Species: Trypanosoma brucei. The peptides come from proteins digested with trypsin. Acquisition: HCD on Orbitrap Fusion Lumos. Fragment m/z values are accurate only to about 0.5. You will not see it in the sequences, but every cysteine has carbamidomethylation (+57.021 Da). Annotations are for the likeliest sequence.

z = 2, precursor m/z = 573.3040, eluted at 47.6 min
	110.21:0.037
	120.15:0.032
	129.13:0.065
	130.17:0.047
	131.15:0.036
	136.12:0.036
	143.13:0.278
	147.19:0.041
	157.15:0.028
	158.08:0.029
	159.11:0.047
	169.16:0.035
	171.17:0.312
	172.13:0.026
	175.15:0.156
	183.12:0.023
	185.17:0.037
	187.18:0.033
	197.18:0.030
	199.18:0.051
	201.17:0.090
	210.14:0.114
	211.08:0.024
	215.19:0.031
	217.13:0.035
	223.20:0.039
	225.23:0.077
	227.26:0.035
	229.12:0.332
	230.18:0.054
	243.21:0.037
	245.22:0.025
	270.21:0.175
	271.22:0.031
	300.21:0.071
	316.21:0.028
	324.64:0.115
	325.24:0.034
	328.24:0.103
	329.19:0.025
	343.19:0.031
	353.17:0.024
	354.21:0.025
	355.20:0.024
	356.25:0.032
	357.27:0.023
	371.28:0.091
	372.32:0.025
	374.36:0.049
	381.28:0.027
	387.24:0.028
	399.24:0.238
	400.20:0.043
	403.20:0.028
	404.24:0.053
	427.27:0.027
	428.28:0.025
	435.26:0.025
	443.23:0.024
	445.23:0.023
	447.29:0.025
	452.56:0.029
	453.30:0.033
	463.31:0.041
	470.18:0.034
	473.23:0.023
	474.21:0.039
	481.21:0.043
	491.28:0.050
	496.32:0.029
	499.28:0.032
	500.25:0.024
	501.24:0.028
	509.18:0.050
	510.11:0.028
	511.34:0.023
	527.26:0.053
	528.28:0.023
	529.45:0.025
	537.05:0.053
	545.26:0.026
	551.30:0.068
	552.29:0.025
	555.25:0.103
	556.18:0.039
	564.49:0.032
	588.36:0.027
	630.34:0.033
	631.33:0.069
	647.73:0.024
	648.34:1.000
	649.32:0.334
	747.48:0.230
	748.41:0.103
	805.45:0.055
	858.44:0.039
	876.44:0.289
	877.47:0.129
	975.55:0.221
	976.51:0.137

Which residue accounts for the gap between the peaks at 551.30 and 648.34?
The observed gap, 97.04, agrees with the residue mass of proline (P), 97.05.

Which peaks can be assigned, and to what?
* 175.15 = y1 +R
* 404.24 = y4 +GGD
* 551.30 = y5 +F
* 648.34 = y6 +P
* 324.64 = y6++
* 747.48 = y7 +V
* 876.44 = y8 +E
* 975.55 = y9 +V
* 171.17 = b2 +AV
* 270.21 = b3 +V
* 399.24 = b4 +E
* 157.15 = y1-H2O
* 158.08 = y1-NH3
* 630.34 = y6-H2O
* 631.33 = y6-NH3
* 858.44 = y8-H2O
* 381.28 = b4-H2O
* 143.13 = a2
* 371.28 = a4
* 120.15 = Imm-F
* 400.20 = b4 isotope
* 552.29 = y5 isotope
* 649.32 = y6 isotope
* 748.41 = y7 isotope
* 877.47 = y8 isotope
* 976.51 = y9 isotope

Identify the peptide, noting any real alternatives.
AVVEVPFGGDR
Conf.: almost certain
Other candidates: -

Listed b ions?
b2, b3 and b4.